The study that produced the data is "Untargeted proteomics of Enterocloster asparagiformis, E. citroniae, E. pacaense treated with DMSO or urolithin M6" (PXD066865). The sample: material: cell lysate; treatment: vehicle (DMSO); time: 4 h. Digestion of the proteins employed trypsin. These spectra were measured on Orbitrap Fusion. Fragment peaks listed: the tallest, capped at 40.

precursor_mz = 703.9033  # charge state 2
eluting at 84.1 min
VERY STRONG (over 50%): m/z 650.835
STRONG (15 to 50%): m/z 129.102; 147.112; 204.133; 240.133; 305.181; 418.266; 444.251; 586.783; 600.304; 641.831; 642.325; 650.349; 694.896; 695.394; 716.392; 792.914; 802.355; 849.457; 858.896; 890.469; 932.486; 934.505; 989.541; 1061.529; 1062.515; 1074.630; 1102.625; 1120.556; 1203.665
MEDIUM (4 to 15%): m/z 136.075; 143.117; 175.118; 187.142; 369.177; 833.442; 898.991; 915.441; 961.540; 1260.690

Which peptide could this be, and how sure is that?
RITGLYEGVLTGK
Confidence: almost certain, 99%

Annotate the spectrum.
y1 147.11 | y2 204.13 | y3 305.18 | y4 418.27 | b7 833.44 | b8 890.47 | b9 989.54 | b10 1102.63 | b11 1203.67 | b12 1260.69 | y1-H2O 129.10 | y9-H2O 961.54 | a10 1074.63 | p-H2O 2+ 694.90 | p-NH3 2+ 695.39 | imm. Y 136.08

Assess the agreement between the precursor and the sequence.
Since the calculated m/z is 703.9037, the error works out to -0.6 ppm.

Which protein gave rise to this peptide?
Glutamate dehydrogenase (ABID13_005335, A0A3E2V723, Enterocloster citroniae), residues 183 to 195; the same sequence is also encoded elsewhere (other genes: 2).

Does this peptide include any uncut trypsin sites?
No cut occurred after R1, so the count is 1.